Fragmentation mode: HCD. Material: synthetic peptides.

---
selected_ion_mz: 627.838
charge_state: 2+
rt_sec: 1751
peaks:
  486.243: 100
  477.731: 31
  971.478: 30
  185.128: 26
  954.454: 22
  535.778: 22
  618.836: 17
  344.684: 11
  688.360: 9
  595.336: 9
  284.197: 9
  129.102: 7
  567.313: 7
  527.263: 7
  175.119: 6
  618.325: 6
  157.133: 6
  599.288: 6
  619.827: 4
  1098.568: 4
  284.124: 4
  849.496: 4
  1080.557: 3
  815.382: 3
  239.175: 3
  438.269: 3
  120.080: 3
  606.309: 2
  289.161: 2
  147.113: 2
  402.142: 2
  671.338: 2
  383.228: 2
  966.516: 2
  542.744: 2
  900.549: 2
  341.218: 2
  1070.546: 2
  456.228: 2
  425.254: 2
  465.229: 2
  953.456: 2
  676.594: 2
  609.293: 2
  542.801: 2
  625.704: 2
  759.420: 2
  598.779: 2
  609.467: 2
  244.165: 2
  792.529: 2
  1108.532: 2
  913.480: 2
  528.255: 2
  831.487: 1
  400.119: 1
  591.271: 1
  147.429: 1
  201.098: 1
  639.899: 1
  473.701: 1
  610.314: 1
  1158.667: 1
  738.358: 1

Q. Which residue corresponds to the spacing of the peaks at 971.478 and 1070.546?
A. Delta = 99.068; match: valine (V) (residue mass 99.068).

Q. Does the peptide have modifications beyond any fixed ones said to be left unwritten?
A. None to report.

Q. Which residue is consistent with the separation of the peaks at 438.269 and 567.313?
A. Between the peaks lies a gap of 129.044, matching glutamate (E), for which the residue mass is 129.043.

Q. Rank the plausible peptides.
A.
1) ALVPGEWGRGGR | high, 99%

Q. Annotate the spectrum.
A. 157.133: a2; 175.119: y1; 185.128: b2; 284.124: internal PGE; 284.197: b3; 289.161: y3; 344.684: y6++; 438.269: b5; 477.731: y9-NH3++; 486.243: y9++; 527.263: y10-NH3++; 535.778: y10++; 567.313: b6; 618.836: precursor-H2O++; 671.338: y6-NH3; 688.360: y6; 954.454: y9-NH3; 966.516: b9; 971.478: y9; 1070.546: y10; 1080.557: b11

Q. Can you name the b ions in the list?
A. b2, b3, b5, b6, b9 and b11.

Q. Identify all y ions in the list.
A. y1, y3, y6, y9 and y10.